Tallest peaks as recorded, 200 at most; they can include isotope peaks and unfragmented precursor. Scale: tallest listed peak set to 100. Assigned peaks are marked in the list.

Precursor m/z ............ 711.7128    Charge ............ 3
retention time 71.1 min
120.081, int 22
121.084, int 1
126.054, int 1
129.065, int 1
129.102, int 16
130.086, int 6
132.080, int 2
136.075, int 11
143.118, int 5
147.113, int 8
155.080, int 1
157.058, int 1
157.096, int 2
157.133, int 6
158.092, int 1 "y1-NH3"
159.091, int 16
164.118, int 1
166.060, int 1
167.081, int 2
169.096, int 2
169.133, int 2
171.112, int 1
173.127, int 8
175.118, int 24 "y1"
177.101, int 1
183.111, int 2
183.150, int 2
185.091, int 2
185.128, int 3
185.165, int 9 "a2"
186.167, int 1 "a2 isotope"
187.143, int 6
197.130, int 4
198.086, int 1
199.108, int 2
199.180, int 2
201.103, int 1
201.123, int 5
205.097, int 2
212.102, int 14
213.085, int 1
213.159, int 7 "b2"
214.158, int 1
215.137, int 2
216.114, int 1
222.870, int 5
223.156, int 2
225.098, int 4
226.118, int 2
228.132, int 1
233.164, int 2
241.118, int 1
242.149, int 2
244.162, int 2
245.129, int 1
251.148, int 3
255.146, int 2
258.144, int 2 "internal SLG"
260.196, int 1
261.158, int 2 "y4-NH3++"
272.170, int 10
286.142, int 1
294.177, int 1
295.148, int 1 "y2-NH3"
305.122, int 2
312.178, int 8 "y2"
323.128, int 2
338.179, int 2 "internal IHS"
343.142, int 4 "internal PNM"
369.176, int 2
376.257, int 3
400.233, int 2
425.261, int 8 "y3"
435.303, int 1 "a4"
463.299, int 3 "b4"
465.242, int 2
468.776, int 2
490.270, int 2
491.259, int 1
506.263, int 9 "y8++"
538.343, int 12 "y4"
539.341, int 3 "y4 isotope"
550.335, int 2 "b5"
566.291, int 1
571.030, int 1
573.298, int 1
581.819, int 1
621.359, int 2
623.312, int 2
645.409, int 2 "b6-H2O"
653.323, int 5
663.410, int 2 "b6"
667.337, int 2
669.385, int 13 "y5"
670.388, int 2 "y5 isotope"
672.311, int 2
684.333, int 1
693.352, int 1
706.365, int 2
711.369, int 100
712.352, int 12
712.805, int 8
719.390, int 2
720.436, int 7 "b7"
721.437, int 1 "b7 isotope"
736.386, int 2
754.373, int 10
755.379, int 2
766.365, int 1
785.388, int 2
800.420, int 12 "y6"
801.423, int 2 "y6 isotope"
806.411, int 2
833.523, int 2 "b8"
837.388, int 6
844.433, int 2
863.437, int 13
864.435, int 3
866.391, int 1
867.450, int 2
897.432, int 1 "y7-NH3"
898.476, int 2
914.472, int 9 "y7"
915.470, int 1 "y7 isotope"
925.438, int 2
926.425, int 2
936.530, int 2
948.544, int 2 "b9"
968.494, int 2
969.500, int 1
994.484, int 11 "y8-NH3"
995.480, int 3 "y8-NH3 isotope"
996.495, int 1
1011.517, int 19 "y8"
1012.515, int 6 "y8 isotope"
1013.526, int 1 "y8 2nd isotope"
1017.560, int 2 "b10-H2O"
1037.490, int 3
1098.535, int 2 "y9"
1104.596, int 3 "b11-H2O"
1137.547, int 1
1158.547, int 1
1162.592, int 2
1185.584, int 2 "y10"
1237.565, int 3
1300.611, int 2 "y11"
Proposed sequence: VLIHSLGLDSSPNMMLLHR - confident
Mods: none
Formula: C93H157N27O26S2
Calculated monoisotopic mass: 2132.1235 Da
Matched intensity: 32%
Bonds covered: 16 of 18
Residues whose order the peaks leave open: V1-L2, I3-H4

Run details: Organism: Mus musculus. Digestion protease: trypsin. The peptide ions were fragmented by HCD; the mass spectrometer was Q Exactive HF.